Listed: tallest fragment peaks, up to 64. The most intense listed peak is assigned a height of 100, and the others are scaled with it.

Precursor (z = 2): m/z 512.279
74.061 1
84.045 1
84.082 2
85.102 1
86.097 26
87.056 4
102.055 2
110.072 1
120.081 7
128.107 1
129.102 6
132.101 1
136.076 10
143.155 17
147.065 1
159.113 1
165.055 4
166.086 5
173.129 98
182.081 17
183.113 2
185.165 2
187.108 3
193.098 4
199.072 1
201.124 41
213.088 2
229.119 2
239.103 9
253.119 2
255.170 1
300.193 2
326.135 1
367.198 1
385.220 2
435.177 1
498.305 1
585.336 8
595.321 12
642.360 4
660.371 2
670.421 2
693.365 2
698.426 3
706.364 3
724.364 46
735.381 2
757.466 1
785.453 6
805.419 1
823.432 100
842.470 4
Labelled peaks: y1 at 182.081; y2 at 239.103; y3 at 326.135; y5 at 595.321; y6 at 724.364; y7 at 823.432; b2 at 201.124; b3 at 300.193; b5 at 585.336; b6 at 698.426; b7 at 785.453; b8 at 842.470; y7-H2O at 805.419; b2-H2O at 183.113; a2 at 173.129; a6 at 670.421; int VE at 229.119; int VER at 385.220; int LVER at 498.305; imm(E-H2O) at 84.045; imm(L/I) at 86.097; imm(E) at 102.055; imm(Y) at 136.076
Top candidate: SLVERISGY [0.99]
Modifications: none; Matched intensity: 82%; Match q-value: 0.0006; Protein match: Transmembrane protein 168 (TMEM168, Q9H0V1); Residues: 138-146; Precursor neutral mass: 1022.543 Da; Stretches of unproven order: S1-L2

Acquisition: Derived from Homo sapiens. Sample conditions: extract: MHC class I immunoprecipitated peptides. Undigested sample; no protease applied. Acquired on orbitrap.